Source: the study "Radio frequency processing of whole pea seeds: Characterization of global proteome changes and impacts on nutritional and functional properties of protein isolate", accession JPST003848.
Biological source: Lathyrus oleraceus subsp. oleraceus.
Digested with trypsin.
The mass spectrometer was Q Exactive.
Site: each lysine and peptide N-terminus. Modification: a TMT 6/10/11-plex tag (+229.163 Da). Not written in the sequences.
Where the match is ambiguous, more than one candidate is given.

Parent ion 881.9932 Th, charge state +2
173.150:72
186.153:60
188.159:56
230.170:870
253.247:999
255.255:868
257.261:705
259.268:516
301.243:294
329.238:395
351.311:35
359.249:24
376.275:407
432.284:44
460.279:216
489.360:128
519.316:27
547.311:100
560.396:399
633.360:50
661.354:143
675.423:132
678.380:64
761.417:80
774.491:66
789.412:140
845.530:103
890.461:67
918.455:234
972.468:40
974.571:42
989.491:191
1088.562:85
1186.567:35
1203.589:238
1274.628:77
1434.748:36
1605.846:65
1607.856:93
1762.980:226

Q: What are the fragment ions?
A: y1 376.275; y2 489.360; y3 560.396; y4 675.423; y5 774.491; y6 845.530; y7 974.571; y11 1434.748; b1 329.238; b2 460.279; b3 547.311; b4 661.354; b5 789.412; b6 918.455; b7 989.491; b8 1088.562; b9 1203.589; b10 1274.628; y1-NH3 359.249; b7-NH3 972.468; b9-NH3 1186.567; a1 301.243; a2 432.284; a3 519.316; a4 633.360; a5 761.417; a6 890.461; prec 1762.980; intact tag 230.170

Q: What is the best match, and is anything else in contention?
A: {"VMSNQEAVDAIK": "99%"}

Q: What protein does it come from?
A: protein-serine/threonine phosphatase (KIW84_044255, A0A9D4XI04, Pisum sativum), residues 243 to 254.

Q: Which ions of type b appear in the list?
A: b1, b2, b3, b4, b5, b6, b7, b8, b9 and b10.

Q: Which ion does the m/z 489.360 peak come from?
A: At m/z 489.360: y2, corresponding to the last 2 residues (IK), charge 1+.

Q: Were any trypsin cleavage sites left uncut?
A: Zero missed sites.